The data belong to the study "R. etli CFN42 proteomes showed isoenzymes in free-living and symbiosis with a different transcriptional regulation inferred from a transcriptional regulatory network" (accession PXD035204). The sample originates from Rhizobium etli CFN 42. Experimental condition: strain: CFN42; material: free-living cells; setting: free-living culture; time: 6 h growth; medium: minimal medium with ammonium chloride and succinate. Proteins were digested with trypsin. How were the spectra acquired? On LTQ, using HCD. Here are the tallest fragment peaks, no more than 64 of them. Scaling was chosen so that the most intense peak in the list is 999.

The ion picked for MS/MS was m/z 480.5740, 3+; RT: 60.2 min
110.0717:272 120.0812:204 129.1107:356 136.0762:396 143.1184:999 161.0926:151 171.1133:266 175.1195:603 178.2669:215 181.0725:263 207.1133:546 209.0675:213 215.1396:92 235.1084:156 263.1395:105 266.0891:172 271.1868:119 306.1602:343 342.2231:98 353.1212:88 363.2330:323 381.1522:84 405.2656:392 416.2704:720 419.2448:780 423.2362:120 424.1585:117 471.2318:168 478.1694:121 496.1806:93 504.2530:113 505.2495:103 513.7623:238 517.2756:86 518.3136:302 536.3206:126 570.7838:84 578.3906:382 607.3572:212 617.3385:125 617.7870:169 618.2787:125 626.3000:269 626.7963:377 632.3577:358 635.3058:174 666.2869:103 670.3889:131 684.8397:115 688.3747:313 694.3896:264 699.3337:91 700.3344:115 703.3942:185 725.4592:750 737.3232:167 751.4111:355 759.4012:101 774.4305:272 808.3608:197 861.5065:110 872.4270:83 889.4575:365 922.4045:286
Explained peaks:
175.1195: y1
306.1602: y2
419.2448: y3
518.3136: y4
632.3577: y5
703.3942: y6
774.4305: y7
889.4575: y8
513.7623: y9^2
570.7838: y10^2
635.3058: y11^2
684.8397: y12^2
171.1133: b2
666.2869: b6
737.3232: b7
808.3608: b8
922.4045: b9
872.4270: y8-17
505.2495: y9-17^2
626.3000: y11-18^2
626.7963: y11-17^2
143.1184: a2
381.1522: internal ENH
496.1806: internal ENHD
110.0717: imm(H)
Best hit: AVENHDAANVLMR [99%]
Modifications: none; Monoisotopic mass: 1438.6987 Da; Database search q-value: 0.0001; Protein match: Probable oxidoreductase protein (RHE_CH01346, Q2KAI6); Protein positions: 226-238